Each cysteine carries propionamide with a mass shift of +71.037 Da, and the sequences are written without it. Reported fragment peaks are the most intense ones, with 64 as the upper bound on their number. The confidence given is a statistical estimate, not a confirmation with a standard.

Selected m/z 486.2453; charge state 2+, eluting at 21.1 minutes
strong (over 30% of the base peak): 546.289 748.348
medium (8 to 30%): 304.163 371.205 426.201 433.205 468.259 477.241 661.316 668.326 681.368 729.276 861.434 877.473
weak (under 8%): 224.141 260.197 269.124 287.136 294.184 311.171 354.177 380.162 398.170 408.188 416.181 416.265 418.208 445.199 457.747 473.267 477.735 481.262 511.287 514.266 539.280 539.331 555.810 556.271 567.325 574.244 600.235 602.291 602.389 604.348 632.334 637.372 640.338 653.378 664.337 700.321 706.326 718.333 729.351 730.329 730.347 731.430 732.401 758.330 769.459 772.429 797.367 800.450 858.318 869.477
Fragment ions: nothing assigned
Proposed sequence: unknown

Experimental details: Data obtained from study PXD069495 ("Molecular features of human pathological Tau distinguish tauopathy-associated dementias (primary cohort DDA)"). The material is from Homo sapiens. Sample conditions: material: cerebral cortex; clinical group: chronic traumatic encephalopathy; extract: sarkosyl-insoluble fraction. Proteolysis: trypsin. Instrument | timsTOF Pro.